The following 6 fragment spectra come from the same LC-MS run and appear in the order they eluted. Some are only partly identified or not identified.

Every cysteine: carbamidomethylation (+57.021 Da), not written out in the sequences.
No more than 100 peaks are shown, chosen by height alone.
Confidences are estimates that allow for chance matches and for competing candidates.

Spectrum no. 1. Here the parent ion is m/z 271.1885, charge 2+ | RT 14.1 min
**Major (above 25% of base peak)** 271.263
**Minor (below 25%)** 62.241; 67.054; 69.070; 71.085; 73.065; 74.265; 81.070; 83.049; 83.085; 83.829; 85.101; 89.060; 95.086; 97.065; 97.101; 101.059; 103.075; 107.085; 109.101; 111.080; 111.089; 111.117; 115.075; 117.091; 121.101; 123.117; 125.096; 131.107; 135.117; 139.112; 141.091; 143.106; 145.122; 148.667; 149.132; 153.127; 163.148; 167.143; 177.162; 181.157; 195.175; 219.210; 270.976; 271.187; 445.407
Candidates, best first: unidentified
Neutral mass: 540.362 Da

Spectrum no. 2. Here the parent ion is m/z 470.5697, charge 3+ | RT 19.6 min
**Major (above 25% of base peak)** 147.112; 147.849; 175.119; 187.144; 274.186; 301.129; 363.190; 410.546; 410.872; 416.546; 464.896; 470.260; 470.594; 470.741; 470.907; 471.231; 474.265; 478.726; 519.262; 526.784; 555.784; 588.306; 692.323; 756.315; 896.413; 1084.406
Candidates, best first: unidentified
Neutral mass: 1408.687 Da

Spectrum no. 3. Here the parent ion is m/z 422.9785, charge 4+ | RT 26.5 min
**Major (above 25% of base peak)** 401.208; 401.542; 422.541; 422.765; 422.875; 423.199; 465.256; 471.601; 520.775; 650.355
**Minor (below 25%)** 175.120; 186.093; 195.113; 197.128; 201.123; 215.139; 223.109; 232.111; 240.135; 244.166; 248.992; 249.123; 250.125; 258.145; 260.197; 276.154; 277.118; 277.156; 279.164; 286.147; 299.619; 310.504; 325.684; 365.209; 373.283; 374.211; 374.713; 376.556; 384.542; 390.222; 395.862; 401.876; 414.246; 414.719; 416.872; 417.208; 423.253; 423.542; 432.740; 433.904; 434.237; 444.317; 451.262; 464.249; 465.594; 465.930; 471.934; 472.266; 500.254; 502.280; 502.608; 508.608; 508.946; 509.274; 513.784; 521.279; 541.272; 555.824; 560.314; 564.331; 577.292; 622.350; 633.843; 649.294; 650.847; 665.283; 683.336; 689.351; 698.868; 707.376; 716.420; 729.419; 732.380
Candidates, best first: {"FELGDNRKPVKEEK": "low, 45%"}
Neutral mass: 1687.885 Da
Annotation: a2 (249.123) | a2 iso1 (250.125) | y2-H2O (258.145) | y2 (276.154) | b2 (277.118) | y6++ (365.209) | y9+++ (376.556) | y11+++ (433.904) | y11+++ iso1 (434.237) | y12+++ (471.601) | y12+++ iso1 (471.934) | y12+++ iso2 (472.266) | y9-NH3++ (555.824) | y9++ (564.331) | b11-H2O++ (633.843) | y11++ (650.355) | b12-NH3++ (698.868) | b12++ (707.376) | y6 (729.419)

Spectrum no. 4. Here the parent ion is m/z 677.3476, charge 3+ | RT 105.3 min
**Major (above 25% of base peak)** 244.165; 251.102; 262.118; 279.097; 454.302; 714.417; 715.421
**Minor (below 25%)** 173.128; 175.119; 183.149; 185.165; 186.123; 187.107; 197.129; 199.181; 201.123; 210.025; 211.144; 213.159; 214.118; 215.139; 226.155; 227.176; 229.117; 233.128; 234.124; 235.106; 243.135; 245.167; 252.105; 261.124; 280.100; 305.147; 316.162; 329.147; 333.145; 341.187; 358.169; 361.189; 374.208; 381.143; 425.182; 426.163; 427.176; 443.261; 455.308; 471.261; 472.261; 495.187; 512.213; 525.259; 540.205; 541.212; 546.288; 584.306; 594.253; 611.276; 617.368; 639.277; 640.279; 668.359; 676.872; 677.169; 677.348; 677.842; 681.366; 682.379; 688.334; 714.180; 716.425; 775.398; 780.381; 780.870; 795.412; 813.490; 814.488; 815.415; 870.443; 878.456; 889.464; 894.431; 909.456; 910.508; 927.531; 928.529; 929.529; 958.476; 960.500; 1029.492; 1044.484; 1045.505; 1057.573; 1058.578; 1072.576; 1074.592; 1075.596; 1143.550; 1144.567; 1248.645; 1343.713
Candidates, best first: {"SLPAGDALYLSFNPPQPSR": "medium, 70%"}
Neutral mass: 2029.021 Da
Annotation: a2 (173.128) | y1 (175.119) | b2 (201.123) | y6++ (341.187) | precursor+++ (677.348) | y6 (681.366) | y7 (795.412) | b9-H2O (870.443)
Further peaks fit a co-eluting peptide: DYFNVPYPLPK (2+), giving y2 (244.165) | b2 (279.097) | b3 (426.163) | y4 (454.302) | b4 (540.205) | y5 (617.368) | b5 (639.277) | y6 (714.417) | y7 (813.490) | y8 (927.531) | y9 (1074.592)

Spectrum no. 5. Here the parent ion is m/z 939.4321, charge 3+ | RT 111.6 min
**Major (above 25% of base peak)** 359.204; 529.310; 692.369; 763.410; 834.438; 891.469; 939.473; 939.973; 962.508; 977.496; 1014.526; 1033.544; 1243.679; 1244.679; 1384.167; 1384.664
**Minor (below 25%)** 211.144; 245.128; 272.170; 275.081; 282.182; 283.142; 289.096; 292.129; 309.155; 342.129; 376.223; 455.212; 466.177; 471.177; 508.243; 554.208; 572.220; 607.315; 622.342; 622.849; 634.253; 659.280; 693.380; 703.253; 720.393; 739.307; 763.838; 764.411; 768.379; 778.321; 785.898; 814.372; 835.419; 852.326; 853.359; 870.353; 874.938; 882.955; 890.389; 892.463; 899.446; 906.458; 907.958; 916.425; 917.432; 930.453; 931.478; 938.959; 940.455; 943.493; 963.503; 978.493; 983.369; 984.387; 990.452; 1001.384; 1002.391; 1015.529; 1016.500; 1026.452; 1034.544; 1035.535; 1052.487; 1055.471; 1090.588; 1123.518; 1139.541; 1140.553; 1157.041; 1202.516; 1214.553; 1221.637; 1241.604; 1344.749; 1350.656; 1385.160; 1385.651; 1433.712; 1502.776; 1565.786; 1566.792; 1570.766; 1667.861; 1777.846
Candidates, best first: unidentified
Neutral mass: 2815.274 Da
Seems to contain ions of: SSLCQYMMPDEETPLAAQAYGLSPR (3+), giving y2 (272.170) | y3 (359.204) | y5 (529.310) | y6 (692.369) | b6 (739.307) | y7 (763.410) | b7 (870.353) | y8 (891.469) | y9 (962.508) | b8 (1001.384) | y10 (1033.544) | y12 (1243.679)

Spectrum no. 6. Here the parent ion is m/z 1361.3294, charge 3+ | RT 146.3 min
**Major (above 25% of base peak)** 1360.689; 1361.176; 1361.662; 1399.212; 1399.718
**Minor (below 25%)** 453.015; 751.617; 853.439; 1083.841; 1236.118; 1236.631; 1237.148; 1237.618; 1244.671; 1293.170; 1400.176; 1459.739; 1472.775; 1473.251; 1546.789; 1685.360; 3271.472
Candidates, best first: no peptide assigned
Neutral mass: 4080.966 Da

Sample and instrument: Biological source: Cricetulus griseus. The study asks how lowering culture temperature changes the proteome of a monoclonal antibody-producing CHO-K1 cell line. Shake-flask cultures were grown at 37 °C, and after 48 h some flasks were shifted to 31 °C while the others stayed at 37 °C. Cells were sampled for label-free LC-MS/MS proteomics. Sample details: strain: CHO-K1 (monoclonal antibody producing); material: cells; medium: SFM-II; treatment: 37 °C (no shift). Cleavage enzyme: trypsin. Fragmentation by HCD; spectra measured on Orbitrap Eclipse.